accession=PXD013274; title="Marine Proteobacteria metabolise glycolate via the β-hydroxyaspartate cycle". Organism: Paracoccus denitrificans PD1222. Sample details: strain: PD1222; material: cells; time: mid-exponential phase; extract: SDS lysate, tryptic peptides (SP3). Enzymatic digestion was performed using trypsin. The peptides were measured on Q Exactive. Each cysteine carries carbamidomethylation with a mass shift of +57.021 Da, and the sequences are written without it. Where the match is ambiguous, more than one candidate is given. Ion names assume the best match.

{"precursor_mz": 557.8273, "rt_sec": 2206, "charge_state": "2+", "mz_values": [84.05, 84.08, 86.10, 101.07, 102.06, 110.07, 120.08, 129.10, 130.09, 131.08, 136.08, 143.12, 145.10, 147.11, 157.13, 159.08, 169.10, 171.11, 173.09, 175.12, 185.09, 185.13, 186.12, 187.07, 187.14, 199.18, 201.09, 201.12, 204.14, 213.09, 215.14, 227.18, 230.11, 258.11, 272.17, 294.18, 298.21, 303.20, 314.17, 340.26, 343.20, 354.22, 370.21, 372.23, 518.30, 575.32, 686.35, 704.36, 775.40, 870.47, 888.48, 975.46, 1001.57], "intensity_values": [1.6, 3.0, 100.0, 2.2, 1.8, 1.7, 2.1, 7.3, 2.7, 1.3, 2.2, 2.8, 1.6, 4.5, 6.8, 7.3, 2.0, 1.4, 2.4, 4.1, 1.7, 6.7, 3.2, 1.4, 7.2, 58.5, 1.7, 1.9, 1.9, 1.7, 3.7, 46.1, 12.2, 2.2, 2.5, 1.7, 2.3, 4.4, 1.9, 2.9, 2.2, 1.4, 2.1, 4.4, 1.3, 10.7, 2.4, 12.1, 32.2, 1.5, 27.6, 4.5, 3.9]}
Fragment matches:
m/z 84.05: E-H2O immonium
m/z 84.08: K-NH3 immonium
m/z 86.10: L/I immonium
m/z 101.07: Q immonium
m/z 102.06: E immonium
m/z 129.10: y1-H2O
m/z 130.09: y1-NH3
m/z 147.11: y1
m/z 157.13: internal-IA-CO
m/z 159.08: internal-EG-CO
m/z 173.09: internal-AE-CO
m/z 185.13: internal-IA
m/z 187.07: internal-EG
m/z 199.18: a2
m/z 201.09: internal-AE
m/z 227.18: b2
m/z 258.11: internal-AEG
m/z 298.21: internal-LIA
m/z 303.20: y3
m/z 314.17: internal-IAE
m/z 340.26: b3
m/z 518.30: y5
m/z 575.32: y6
m/z 686.35: y7-H2O
m/z 704.36: y7
m/z 775.40: y8
m/z 870.47: y9-H2O
m/z 888.48: y9
m/z 1001.57: y10
Ranking:
1. ILIAEGSQGVK (high, 98%)
Modifications: none; Mass error: +0.6 ppm; Explained intensity: 83%; Protein: Pyruvate dehydrogenase E1 component subunit beta (Pden_3891, A1B8W3); Residues: 59-69; Precursor neutral mass: 1113.640 Da; Order taken from the database: S7-Q8, G9-V10